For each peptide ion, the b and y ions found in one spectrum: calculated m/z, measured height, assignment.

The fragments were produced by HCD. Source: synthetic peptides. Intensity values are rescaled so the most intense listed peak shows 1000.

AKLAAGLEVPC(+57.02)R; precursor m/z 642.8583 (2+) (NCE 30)
• {175.1190, 59} <y1>
• {200.1394, 503} <b2>
• {313.2234, 333} <b3>
• {384.2605, 267} <b4>
• {432.2024, 381} <y3>
• {455.2976, 175} <b5>
• {512.3191, 15} <b6>
• {531.2708, 267} <y4>
• {607.3397, 162} <y11++>
• {625.4032, 75} <b7>
• {660.3134, 318} <y5>
• {754.4457, 59} <b8>
• {773.3975, 192} <y6>
• {830.4189, 911} <y7>
• {853.5142, 85} <b9>
• {901.4560, 866} <y8>
• {972.4931, 1000} <y9>
• {1085.5771, 872} <y10>

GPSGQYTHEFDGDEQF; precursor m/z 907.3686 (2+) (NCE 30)
• {155.0815, 464} <b2>
• {166.0863, 468} <y1>
• {242.1135, 494} <b3>
• {294.1448, 570} <y2>
• {299.1350, 141} <b4>
• {423.1874, 59} <y3>
• {427.1936, 259} <b5>
• {479.2067, 97} <b9++>
• {538.2144, 34} <y4>
• {552.7409, 55} <b10++>
• {590.2569, 141} <b6>
• {595.2358, 36} <y5>
• {610.2543, 332} <b11++>
• {638.7651, 72} <b12++>
• {691.3046, 132} <b7>
• {696.2786, 1000} <b13++>
• {710.2628, 64} <y6>
• {760.7999, 641} <b14++>
• {824.8292, 224} <b15++>
• {828.3635, 432} <b8>
• {857.3312, 69} <y7>
• {957.4061, 543} <b9>
• {1104.4745, 482} <b10>
• {1123.4327, 151} <y9>
• {1219.5015, 590} <b11>
• {1224.4803, 82} <y10>
• {1276.5229, 199} <b12>
• {1387.5437, 108} <y11>
• {1391.5498, 604} <b13>
• {1520.5924, 658} <b14>
• {1572.6238, 41} <y13>
• {1648.6510, 48} <b15>
• {1659.6558, 56} <y14>

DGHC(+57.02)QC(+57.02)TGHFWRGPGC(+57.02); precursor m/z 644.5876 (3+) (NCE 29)
• {179.0485, 1000} <y1>
• {236.0699, 30} <y2>
• {310.1146, 148} <b3>
• {333.1227, 33} <y3>
• {390.1442, 29} <y4>
• {470.1452, 34} <b4>
• {508.7296, 97} <y8++>
• {527.1849, 143} <b9++>
• {537.2404, 37} <y9++>
• {546.2453, 59} <y5>
• {600.7191, 31} <b10++>
• {667.7795, 57} <y11++>
• {731.8088, 55} <y12++>
• {732.3246, 254} <y6>
• {811.8241, 262} <y13++>
• {879.3930, 278} <y7>
• {916.3036, 66} <b8>
• {1073.4734, 31} <y9>
• {1174.5211, 22} <y10>

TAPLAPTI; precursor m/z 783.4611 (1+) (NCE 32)
• {132.1019, 7} <y1>
• {173.0921, 39} <b2>
• {233.1496, 185} <y2>
• {270.1448, 217} <b3>
• {330.2024, 1000} <y3>
• {383.2289, 267} <b4>
• {401.2395, 200} <y4>
• {454.2660, 148} <b5>
• {514.3235, 5} <y5>
• {551.3188, 8} <b6>
• {611.3763, 178} <y6>
• {652.3665, 2} <b7>
• {682.4134, 4} <y7>

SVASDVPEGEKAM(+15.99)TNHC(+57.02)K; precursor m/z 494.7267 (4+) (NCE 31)
• {147.1128, 24} <y1>
• {187.1077, 358} <b2>
• {258.1448, 58} <b3>
• {307.1435, 85} <y2>
• {345.1768, 173} <b4>
• {397.8463, 6} <y10+++>
• {403.6678, 5} <y6++>
• {444.2024, 36} <y3>
• {460.2038, 39} <b5>
• {473.2115, 374} <y12+++>
• {503.2339, 21} <y8++>
• {506.2343, 18} <y13+++>
• {558.2453, 21} <y4>
• {559.2722, 17} <b6>
• {596.2659, 189} <y10++>
• {597.2663, 38} <y16+++>
• {659.2930, 30} <y5>
• {659.3032, 30} <b13++>
• {660.7872, 146} <y11++>
• {709.3136, 1000} <y12++>
• {709.8270, 700} <b14++>
• {758.8478, 70} <y13++>
• {785.3676, 6} <b8>
• {806.3284, 9} <y6>
• {816.3613, 70} <y14++>
• {859.8773, 22} <y15++>
• {877.3655, 62} <y7>
• {1005.4604, 25} <y8>
• {1191.5245, 23} <y10>

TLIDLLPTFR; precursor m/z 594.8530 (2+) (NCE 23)
• {175.1190, 28} <y1>
• {215.1390, 913} <b2>
• {322.1874, 10} <y2>
• {328.2231, 228} <b3>
• {423.2350, 25} <y3>
• {443.2500, 221} <b4>
• {487.7871, 271} <y8++>
• {520.2878, 1000} <y4>
• {544.3292, 21} <y9++>
• {556.3341, 271} <b5>
• {633.3719, 433} <y5>
• {669.4182, 222} <b6>
• {746.4559, 207} <y6>
• {861.4828, 628} <y7>
• {974.5670, 623} <y8>